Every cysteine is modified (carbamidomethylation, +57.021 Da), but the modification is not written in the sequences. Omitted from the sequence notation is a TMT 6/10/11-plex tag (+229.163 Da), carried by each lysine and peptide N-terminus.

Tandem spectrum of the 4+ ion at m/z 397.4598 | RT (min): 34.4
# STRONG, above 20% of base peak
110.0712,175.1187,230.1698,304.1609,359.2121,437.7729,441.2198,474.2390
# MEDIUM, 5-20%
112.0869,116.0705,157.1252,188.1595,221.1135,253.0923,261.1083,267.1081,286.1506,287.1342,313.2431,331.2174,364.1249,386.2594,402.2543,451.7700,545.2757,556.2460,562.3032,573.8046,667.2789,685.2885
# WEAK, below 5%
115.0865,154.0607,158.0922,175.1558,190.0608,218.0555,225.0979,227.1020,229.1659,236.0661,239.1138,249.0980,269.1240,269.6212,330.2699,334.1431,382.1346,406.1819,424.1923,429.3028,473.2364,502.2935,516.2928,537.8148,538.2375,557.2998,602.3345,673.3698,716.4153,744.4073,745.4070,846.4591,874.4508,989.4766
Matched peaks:
ion	m/z
y1	175.1187
y2	304.1609
y3	441.2198
y3^2	221.1135
y4	556.2460
y5	685.2885
y7^2	557.2998
b1	359.2121
b2	474.2390
b3	545.2757
b4^2	451.7700
b5^2	516.2928
b6^2	573.8046
y1-NH3	158.0922
y2-H2O	286.1506
y2-NH3	287.1342
y3-NH3	424.1923
y4-H2O	538.2375
y4-H2O^2	269.6212
y5-H2O	667.2789
y5-H2O^2	334.1431
a1	331.2174
DH-CO internal	225.0979
HE-CO internal	239.1138
HE-H2O internal	249.0980
DH internal	253.0923
HE internal	267.1081
EDH-H2O internal	364.1249
EDH internal	382.1346
AK internal	429.3028
KED internal	602.3345
DAKE internal	673.3698
imm(H)	110.0712
imm(R-NH3)	112.0869
intact tag	230.1698
Top hit: EDAKEDHER (99%)
Error: -0.1 ppm; Intensity explained: 79%; Protein match: Nuclear pore complex protein Nup107 (NUP107, P57740); Taxon: Homo sapiens; Order not fixed by the main ion series: none

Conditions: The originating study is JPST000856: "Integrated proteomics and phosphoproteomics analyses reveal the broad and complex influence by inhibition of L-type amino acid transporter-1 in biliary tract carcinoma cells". The analysed material came from Homo sapiens. Sample details: strain: KKU-213; material: biliary tract cancer cells; extract: whole proteome. The protein sample was treated with trypsin for digestion. The data come from Q Exactive.